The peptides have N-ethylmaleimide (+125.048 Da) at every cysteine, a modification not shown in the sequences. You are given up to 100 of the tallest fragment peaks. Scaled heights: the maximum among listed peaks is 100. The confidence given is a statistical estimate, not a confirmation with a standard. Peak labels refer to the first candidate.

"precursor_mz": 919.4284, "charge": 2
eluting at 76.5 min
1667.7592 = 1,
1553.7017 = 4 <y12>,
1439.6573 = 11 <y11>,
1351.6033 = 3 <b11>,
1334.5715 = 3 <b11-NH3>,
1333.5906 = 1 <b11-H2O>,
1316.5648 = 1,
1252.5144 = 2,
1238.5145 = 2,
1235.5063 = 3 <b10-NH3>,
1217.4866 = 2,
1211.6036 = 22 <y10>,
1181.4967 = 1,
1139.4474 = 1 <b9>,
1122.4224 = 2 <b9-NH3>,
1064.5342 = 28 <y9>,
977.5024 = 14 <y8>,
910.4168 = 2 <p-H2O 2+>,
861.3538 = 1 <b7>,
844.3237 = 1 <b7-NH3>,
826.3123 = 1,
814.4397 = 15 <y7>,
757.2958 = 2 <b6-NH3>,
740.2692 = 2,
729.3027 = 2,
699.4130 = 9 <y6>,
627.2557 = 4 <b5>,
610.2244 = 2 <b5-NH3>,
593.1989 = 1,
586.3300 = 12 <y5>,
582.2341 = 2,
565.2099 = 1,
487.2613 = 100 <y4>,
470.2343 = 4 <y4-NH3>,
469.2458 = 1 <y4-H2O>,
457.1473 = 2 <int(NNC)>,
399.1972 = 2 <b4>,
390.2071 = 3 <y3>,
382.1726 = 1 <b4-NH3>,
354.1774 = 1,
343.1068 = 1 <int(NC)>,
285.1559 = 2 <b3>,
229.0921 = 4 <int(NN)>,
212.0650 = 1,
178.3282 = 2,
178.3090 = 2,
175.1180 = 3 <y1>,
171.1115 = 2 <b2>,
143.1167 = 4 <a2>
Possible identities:
  GLNNCFSYDLVPSQR [almost certain]
Elemental formula: C80H120N22O26S; Calculated monoisotopic mass: 1836.8465 Da; Mass error: -2.3 ppm; Intensity explained: 91%; Bonds covered: 12 of 14; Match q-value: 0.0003; Neutral mass: 1836.842 Da; Residues whose order the peaks leave open: G1-L2, S13-Q14

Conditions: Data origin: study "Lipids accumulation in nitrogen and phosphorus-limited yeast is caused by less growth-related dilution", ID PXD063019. Species listed for the study: Yarrowia lipolytica and Rhodotorula toruloides. Experimental condition: strain: IFO0880; material: cells; method: label-free data-dependent acquisition, Orbitrap Fusion Lumos. Digestion enzyme: trypsin. Fragmentation was carried out by HCD.